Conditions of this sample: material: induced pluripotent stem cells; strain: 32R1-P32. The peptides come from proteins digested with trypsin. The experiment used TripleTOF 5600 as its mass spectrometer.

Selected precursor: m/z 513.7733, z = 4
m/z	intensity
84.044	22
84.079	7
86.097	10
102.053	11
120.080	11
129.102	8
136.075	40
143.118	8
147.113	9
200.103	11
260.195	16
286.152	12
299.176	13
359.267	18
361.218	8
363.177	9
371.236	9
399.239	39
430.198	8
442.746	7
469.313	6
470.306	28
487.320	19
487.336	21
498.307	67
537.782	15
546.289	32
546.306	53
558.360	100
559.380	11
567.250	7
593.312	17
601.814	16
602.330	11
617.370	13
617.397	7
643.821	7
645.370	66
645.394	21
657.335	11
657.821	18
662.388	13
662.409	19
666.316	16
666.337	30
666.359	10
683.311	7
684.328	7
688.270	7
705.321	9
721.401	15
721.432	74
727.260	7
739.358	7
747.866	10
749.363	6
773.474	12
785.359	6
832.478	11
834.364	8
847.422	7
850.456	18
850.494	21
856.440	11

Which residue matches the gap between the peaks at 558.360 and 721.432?
The match is tyrosine (Y): gap 163.072, residue mass 163.063.

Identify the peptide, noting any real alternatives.
RELVFKEDGQEYAQVIK
Assignment confidence: almost certain, 99%
Also possible: n/a

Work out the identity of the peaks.
ion	m/z
imm(E-H2O)	84.044
imm(L/I)	86.097
imm(F)	120.080
y1-H2O	129.102
imm(Y)	136.075
y1	147.113
int AQ	200.103
y2	260.195
b2	286.152
y3	359.267
y6(2+)	361.218
a3	371.236
b3	399.239
int KEDG	430.198
b7-H2O(2+)	442.746
y4-H2O	469.313
y4-NH3	470.306
y4	487.320
b4	498.307
b9(2+)	537.782
y5	558.360
b10(2+)	601.814
b5	645.370
b11-H2O(2+)	657.335
b11-NH3(2+)	657.821
b11(2+)	666.337
y6	721.432
b12-NH3(2+)	739.358
b12(2+)	747.866
b6	773.474
b14(2+)	847.422
y7	850.456

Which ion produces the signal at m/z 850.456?
Identity of m/z 850.456: y7 - the last 7 residues (EYAQVIK), charge 1+.